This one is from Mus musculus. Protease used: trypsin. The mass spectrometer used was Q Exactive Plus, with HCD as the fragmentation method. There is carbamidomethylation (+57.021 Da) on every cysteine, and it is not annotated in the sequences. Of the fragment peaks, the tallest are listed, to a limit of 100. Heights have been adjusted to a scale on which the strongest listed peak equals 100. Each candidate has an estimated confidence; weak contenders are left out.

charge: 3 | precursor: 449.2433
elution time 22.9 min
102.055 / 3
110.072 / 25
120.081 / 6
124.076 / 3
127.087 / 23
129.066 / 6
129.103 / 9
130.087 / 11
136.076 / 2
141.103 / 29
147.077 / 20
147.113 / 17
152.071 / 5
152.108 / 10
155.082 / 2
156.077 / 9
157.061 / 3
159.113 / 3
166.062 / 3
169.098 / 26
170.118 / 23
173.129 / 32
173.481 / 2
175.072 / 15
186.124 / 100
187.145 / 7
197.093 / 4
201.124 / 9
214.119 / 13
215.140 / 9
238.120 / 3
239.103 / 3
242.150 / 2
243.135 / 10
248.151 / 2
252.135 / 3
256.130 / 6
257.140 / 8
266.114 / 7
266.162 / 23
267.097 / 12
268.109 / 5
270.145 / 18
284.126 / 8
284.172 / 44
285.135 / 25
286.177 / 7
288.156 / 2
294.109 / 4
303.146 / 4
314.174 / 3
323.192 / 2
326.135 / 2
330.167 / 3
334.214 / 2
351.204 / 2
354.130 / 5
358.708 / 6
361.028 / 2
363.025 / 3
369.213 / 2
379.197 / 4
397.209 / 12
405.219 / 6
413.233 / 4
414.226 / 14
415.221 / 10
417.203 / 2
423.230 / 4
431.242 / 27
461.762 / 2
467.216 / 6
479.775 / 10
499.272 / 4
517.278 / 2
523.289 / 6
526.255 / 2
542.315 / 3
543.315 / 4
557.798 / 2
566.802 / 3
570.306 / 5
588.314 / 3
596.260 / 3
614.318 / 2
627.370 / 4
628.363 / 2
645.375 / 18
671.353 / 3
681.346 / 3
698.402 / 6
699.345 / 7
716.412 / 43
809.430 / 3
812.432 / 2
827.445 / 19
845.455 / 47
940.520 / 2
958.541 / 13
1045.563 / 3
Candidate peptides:
1. NVSSLEAK[hydroxyisobutyryl]FHK [90%]
Calculated mass: 1344.7038 Da
Mass error: +3.2 ppm
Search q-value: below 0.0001
Precursor neutral mass: 1344.708 Da
Order not shown by the fragments: N1-V2
Assignments:
| m/z | ion |
|---|---|
| 102.055 | immonium E |
| 110.072 | immonium H |
| 120.081 | immonium F |
| 129.103 | y1-H2O+ |
| 130.087 | y1-NH3+ |
| 147.077 | internal SS-CO |
| 147.113 | y1+ |
| 157.061 | internal SS-H2O |
| 173.129 | internal SL-CO |
| 175.072 | internal SS |
| 186.124 | a2+ |
| 197.093 | b2-NH3+ |
| 201.124 | internal SL |
| 214.119 | b2+ |
| 215.140 | internal LE-CO |
| 243.135 | internal LE |
| 257.140 | internal FH-CO |
| 266.162 | y2-H2O+ |
| 270.145 | internal SSL-H2O |
| 284.126 | b3-NH3+ |
| 284.172 | y2+ |
| 285.135 | internal FH |
| 286.177 | internal AK[hydroxyisobutyryl] |
| 288.156 | internal SSL |
| 314.174 | internal LEA |
| 323.192 | y4++ |
| 330.167 | internal SLE |
| 358.708 | y5++ |
| 397.209 | internal EAK[hydroxyisobutyryl]-H2O |
| 413.233 | y3-H2O+ |
| 414.226 | y6-H2O++ |
| 415.221 | internal EAK[hydroxyisobutyryl] |
| 417.203 | internal SSLE |
| 423.230 | y6++ |
| 431.242 | y3+ |
| 479.775 | y7++ |
| 523.289 | y8++ |
| 557.798 | y9-H2O++ |
| 566.802 | y9++ |
| 570.306 | internal AK[hydroxyisobutyryl]FH |
| 645.375 | y4+ |
| 716.412 | y5+ |
| 827.445 | y6-H2O+ |
| 845.455 | y6+ |
| 940.520 | y7-H2O+ |
| 958.541 | y7+ |
| 1045.563 | y8+ |